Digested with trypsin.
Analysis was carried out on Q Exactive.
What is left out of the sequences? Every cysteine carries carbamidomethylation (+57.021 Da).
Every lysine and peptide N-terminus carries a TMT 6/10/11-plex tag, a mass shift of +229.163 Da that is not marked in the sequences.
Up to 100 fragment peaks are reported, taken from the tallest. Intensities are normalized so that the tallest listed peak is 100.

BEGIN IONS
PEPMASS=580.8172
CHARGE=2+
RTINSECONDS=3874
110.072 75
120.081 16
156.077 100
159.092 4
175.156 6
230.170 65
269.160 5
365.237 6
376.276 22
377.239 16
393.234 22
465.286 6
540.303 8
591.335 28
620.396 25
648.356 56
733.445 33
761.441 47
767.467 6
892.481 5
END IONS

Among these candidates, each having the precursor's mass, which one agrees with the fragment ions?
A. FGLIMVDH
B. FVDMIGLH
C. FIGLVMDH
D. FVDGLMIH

FVDGLMIH (D). Count the b and y ions that match: 2 for A, 5 for B, 2 for C and 7 for D.

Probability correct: 0.99
Annotated peaks: 156.077 (y1) | 269.160 (y2) | 377.239 (b1) | 591.335 (b3) | 648.356 (b4) | 761.441 (b5) | 892.481 (b6) | 733.445 (a5) | 110.072 (immonium H) | 120.081 (immonium F) | 230.170 (intact tag)